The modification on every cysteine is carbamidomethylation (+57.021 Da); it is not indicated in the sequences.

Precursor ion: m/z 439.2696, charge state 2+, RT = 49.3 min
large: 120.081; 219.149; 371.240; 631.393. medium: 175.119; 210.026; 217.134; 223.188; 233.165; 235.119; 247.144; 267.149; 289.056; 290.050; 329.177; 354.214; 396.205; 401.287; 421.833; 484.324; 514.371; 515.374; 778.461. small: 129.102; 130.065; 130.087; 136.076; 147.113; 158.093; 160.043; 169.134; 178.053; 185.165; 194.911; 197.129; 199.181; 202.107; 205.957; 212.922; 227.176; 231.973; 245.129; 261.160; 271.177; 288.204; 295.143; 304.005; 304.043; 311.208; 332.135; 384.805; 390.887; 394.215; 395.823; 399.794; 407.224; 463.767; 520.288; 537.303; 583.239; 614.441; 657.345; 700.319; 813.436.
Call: VFFLPVR
Conf.: high
PTMs: none; Calculated mass: 876.5222 Da; Error: +2.8 ppm; Backbone bonds with an ion: 5 of 6; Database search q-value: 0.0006; From protein: NACHT, LRR and PYD domains-containing protein 5 (NLRP5, P59047); Residues: 316-322; Taxon: Homo sapiens; Measured neutral mass: 876.525 Da; Termini: one end was not made by the enzyme; Order not shown by the fragments: P5-V6
Peak identities:
| m/z | ion |
|---|---|
| 120.081 | imm(F) |
| 631.393 | y5 |
| 219.149 | a2 |
| 371.240 | y3 |
| 175.119 | y1 |
| 484.324 | y4 |
| 354.214 | y3-NH3 |
| 247.144 | b2 |
| 778.461 | y6 |
| 233.165 | FL-CO internal |
| 267.149 | FF-CO internal |
| 169.134 | PV-CO internal |
| 295.143 | FF internal |
| 261.160 | FL internal |
| 197.129 | PV internal |
| 394.215 | b3 |
| 158.093 | y1-NH3 |

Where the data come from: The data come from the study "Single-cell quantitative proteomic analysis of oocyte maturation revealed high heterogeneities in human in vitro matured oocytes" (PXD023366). Sample: Homo sapiens. Recorded for this sample: material: oocyte (single cell); time: metaphase II; treatment: in vivo maturation. Proteolysis was carried out with trypsin. For these measurements the instrument was Q Exactive HF and fragmentation was done by HCD.